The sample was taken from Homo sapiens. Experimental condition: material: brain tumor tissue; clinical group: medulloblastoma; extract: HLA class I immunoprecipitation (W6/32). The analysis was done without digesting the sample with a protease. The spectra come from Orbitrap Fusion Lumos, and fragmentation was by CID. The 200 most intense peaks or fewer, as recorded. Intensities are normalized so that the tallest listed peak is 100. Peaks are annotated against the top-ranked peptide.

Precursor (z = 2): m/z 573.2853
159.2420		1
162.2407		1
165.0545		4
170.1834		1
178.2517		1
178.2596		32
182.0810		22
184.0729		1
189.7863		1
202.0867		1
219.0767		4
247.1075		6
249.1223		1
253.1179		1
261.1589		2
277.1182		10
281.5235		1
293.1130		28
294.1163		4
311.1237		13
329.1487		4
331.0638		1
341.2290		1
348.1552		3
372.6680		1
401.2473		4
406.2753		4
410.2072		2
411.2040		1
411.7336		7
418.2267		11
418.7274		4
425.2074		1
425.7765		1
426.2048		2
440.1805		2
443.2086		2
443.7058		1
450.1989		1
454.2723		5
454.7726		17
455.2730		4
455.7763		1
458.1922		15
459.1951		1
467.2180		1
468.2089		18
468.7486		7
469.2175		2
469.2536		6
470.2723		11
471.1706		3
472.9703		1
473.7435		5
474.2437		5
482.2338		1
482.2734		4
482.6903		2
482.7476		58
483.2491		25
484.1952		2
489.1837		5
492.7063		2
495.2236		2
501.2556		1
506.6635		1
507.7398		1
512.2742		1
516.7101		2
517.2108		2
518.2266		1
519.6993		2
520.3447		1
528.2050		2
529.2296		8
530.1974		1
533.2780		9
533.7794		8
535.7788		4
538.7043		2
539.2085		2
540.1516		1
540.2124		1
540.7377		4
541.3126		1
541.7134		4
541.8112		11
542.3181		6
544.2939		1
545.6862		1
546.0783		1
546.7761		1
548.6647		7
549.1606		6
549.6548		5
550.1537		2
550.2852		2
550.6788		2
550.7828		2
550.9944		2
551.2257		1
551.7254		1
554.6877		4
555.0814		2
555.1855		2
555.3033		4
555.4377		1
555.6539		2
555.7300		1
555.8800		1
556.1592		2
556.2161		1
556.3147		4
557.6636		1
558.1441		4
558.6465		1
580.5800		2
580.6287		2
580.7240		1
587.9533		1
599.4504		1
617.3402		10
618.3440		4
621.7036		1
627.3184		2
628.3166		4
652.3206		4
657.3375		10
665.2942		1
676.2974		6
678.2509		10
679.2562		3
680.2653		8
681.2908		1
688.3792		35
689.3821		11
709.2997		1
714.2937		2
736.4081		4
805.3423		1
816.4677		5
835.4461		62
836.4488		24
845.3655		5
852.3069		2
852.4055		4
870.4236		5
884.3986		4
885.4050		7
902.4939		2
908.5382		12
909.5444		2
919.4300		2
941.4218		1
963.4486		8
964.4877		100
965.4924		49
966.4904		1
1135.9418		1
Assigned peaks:
182.0810  y1
311.1237  y2
458.1922  y3
529.2296  y4
676.2974  y5
805.3423  y6
341.2290  b3
470.2723  b4
617.3402  b5
688.3792  b6
835.4461  b7
418.2267  b7++
964.4877  b8
482.7476  b8++
293.1130  y2-H2O
440.1805  y3-H2O
473.7435  b8-H2O++
249.1223  int EF-CO
277.1182  int EF
348.1552  int AEF
495.2236  int EFAF
294.1163  y2-H2O 13C
418.7274  b7++ 13C
459.1951  y3 13C
474.2437  b8-H2O++ 13C
483.2491  b8++ 13C
618.3440  b5 13C
689.3821  b6 13C
836.4488  b7 13C
965.4924  b8 13C
966.4904  b8 13C2
Best candidate: RIAEFAFEY (secure)
Modifications: none
Matched intensity: 56%
Backbone bonds with an ion: 6 of 8
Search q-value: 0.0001
Source protein: Isocitrate dehydrogenase [NAD] subunit alpha, mitochondrial (IDH3A, P50213)
Neutral mass: 1144.556 Da